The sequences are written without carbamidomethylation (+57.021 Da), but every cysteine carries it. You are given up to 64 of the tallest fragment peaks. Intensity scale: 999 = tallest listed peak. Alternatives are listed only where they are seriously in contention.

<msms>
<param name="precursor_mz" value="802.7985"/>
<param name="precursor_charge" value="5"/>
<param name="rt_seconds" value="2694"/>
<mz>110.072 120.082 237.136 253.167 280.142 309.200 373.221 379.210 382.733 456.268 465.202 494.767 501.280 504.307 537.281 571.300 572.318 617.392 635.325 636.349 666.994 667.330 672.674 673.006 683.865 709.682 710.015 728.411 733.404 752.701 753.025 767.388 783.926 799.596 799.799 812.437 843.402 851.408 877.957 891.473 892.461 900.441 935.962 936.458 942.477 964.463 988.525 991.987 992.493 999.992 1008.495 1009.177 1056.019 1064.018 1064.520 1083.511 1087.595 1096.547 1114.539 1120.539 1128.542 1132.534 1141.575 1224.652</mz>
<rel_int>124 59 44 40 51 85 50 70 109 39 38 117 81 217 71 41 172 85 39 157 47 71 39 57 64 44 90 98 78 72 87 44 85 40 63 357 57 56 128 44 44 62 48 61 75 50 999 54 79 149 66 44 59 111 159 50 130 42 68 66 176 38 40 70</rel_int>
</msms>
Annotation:
373.221: y3+
501.280: y4+
572.318: y5+
728.411: y7+
891.473: y8+
988.525: y9+
494.767: y9++
1087.595: y10+
1224.652: y11+
683.865: y13++
733.404: y14++
783.926: y15++
812.437: y16++
877.957: y17++
942.477: y18++
504.307: b4+
617.392: b5+
309.200: b5++
382.733: b6++
456.268: b7++
1141.575: b9+
571.300: b9++
635.325: b10++
900.441: b14++
935.962: b15++
964.463: b16++
999.992: b17++
666.994: b17+++
1064.018: b18++
709.682: b18+++
1128.542: b19++
752.701: b19+++
253.167: b2-NH3+
237.136: internal-HV
280.142: internal-AAH
379.210: internal-VAAH
110.072: H immonium
120.082: F immonium
667.330: b17+++ iso1
710.015: b18+++ iso1
936.458: b15++ iso1
1064.520: b18++ iso1
Candidates:
  IRPHIFFDDQM[Oxidation]FHVAGAQEMGTVAAHVPYGVAQTPR, probability 0.99
PTMs: oxidation on M11
Calculated mass: 4008.9516 Da
Precursor mass error: +1.1 ppm
Intensity explained: 78%
Protein match: Cytosolic 5'-nucleotidase 1A (NT5C1A, Q9BXI3)
Species: Homo sapiens
Residues whose order the peaks leave open: I1-H4, M11-V14, G30-V31, T34-R36

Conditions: The biological source of the sample is Homo sapiens. Proteins were cut into peptides with trypsin. Fragmentation mode: HCD.